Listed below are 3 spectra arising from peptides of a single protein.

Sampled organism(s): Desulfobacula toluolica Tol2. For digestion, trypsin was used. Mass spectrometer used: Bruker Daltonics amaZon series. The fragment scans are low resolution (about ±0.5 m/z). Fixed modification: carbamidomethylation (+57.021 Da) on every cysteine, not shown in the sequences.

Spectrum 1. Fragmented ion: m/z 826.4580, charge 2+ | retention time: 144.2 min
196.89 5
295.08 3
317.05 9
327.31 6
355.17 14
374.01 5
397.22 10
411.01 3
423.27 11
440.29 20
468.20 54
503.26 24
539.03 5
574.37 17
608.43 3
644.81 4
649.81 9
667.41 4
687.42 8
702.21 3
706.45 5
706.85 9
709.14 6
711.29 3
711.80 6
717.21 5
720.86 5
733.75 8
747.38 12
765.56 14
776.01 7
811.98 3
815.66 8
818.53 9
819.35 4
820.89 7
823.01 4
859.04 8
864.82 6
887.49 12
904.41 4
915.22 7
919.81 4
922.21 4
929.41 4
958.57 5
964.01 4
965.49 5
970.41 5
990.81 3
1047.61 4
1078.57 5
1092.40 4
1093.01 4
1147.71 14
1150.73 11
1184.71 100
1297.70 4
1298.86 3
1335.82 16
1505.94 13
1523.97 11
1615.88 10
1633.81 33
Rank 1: AGLLLPEAAELAGEGLK (high, 99%)
Annotated peaks:
- 317.05: y3
- 327.31: a4
- 355.17: b4
- 440.29: a5
- 468.20: b5
- 503.26: y5
- 574.37: y6
- 649.81: y13++
- 687.42: y7
- 747.38: b8-H2O
- 765.56: b8
- 818.53: b9-H2O
- 819.35: b9-H2O isotope
- 887.49: y9
- 958.57: y10
- 965.49: b10
- 1078.57: b11
- 1184.71: y12
- 1297.70: y13
- 1298.86: y13 isotope
- 1335.82: b14
- 1505.94: b16
- 1523.97: y15

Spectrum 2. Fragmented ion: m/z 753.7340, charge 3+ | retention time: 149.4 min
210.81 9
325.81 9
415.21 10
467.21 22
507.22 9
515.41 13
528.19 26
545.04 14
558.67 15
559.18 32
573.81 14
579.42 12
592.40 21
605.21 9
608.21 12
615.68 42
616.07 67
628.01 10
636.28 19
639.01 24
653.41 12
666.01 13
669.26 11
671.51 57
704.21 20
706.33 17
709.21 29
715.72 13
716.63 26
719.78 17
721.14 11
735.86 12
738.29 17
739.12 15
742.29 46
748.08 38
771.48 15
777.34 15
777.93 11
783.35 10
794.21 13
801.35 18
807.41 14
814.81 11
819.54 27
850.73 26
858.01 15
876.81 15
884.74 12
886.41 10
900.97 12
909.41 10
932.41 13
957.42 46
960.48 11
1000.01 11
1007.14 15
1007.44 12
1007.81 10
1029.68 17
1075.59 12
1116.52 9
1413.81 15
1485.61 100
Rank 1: DMVNVILHGHNPILSEMLVK (high, 99%)
Annotated peaks:
- 515.41: y9++
- 558.67: b10++
- 616.07: b11++
- 639.01: y17+++
- 669.26: y12++
- 706.33: y6
- 715.72: y19+++
- 721.14: b13++
- 738.29: y13++
- 748.08: precursor-H2O+++
- 777.34: b14++
- 819.54: y7
- 900.97: y16++
- 932.41: y8
- 957.42: y17++
- 1007.14: y18++
- 1007.81: b18++
- 1029.68: y9
- 1116.52: b10

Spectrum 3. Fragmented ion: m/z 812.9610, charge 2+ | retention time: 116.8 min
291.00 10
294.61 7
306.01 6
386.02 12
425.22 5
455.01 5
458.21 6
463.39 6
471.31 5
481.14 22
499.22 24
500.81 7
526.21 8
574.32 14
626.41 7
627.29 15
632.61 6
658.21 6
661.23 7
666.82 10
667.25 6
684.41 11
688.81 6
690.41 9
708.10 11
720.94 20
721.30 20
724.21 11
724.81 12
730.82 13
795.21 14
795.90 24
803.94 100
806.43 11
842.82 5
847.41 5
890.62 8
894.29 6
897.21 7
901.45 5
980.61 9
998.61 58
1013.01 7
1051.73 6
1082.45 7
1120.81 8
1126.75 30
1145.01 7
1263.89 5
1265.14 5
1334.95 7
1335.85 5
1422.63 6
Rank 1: ALGGSLKPLVDVIASGK (high, 99%)
Annotated peaks:
- 291.00: y3
- 386.02: b5
- 458.21: y5-NH3
- 471.31: a6
- 481.14: b6-H2O
- 499.22: b6
- 574.32: y6
- 627.29: b7
- 720.94: y15++
- 724.21: b8
- 803.94: precursor-H2O++
- 901.45: y9
- 980.61: y10-H2O
- 998.61: y10
- 1051.73: b11
- 1126.75: y11
- 1263.89: b13
- 1334.95: b14
- 1335.85: b14 isotope
- 1422.63: y15-H2O

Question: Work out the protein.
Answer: Carbon monoxide dehydrogenase (cooS, K0NSJ7).

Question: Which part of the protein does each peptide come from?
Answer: DMVNVILHGHNPILSEMLVK (261-280), ALGGSLKPLVDVIASGK (426-442), AGLLLPEAAELAGEGLK (490-506).

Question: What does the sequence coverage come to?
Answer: Of 631 residues, they cover 54 (9%).